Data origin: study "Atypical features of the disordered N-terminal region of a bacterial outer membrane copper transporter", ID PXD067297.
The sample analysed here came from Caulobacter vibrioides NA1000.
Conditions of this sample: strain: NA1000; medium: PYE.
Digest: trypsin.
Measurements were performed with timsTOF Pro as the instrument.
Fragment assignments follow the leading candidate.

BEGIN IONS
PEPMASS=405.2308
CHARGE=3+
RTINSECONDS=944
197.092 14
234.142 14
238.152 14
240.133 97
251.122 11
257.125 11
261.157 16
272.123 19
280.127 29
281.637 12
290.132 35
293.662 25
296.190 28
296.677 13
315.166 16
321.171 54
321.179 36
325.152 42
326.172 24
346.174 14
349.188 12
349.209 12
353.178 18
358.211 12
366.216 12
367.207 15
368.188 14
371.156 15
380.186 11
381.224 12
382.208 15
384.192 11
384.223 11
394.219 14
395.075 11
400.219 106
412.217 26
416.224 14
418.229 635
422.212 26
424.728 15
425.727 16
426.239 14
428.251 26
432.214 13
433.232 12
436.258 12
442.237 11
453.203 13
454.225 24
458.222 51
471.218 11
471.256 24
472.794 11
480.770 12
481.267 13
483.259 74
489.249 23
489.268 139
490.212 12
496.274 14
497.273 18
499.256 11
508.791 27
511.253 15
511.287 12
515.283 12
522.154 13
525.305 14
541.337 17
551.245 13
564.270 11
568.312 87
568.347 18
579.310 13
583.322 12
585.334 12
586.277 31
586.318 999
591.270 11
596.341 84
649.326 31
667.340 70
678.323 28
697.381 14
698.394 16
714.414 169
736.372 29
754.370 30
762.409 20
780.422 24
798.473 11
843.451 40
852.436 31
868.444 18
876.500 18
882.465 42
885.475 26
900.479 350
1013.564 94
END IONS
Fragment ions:
234.142	y2
321.179	y3
418.229	y4
489.268	y5
586.318	y6
293.662	y6^2+
714.414	y7
843.451	y8
900.479	y9
1013.564	y10
400.219	y4-H2O
471.256	y5-H2O
568.312	y6-H2O
697.381	y7-NH3
882.465	y9-H2O
442.237	y9-NH3^2+
272.123	int(PSS)
315.166	int(GEK)
353.178	int(PAPS)
412.217	int(GEKP)
428.251	int(IGEK)
Potential peptides: {"SLIGEKPAPSSK": "secure, 99%"}
Molecular formula: C53H92N14O18
Calculated monoisotopic mass: 1212.6714 Da
Share of listed intensity explained: 63%
From protein: Thioredoxin (CCNA_00109, A0A0H3C5Z7)
Observed mass: 1212.671 Da